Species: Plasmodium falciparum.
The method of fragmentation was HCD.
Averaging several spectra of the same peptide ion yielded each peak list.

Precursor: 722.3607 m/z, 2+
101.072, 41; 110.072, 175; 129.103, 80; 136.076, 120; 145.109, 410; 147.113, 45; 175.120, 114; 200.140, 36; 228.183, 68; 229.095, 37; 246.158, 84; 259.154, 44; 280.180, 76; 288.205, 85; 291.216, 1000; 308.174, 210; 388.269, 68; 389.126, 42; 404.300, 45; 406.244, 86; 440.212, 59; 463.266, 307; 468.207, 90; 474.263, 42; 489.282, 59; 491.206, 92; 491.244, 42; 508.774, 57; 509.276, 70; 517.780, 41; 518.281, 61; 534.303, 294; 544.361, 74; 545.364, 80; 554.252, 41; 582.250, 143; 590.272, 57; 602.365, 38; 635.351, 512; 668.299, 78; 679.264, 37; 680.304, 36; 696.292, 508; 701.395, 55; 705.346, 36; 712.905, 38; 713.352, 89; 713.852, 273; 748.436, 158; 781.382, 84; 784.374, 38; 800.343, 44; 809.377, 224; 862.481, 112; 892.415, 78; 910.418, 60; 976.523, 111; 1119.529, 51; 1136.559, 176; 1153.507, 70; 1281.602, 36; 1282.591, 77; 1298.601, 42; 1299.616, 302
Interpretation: (itraq4)-YC(cam)NNITAGDK(itraq4)
Probability correct: 99%
Formula: C55[13C]6H98N16[15N]2O20S
Explained intensity: 71%
Order not fixed by the main ion series: none
Annotation: 291.216 -> y1 | 635.351 -> y5 | 696.292 -> b4 | 145.109 -> cleaved tag | 463.266 -> y3 | 534.303 -> y4 | 713.852 -> p-17(2+) | 809.377 -> b5 | 308.174 -> b1 | 1136.559 -> y9 | 748.436 -> y6 | 582.250 -> b3 | 136.076 -> Y immonium | 862.481 -> y7 | 976.523 -> y8 | 468.207 -> b2 | 713.352 -> p-18(2+) | 406.244 -> y2 | 781.382 -> a5 | 668.299 -> a4 | 892.415 -> b6-18 | 280.180 -> a1 | 1153.507 -> b9 | 910.418 -> b6 | 440.212 -> a2 | 1119.529 -> y9-17 | 389.126 -> int(C(cam)NN) | 554.252 -> a3 | 679.264 -> b4-17 | 229.095 -> int(NN)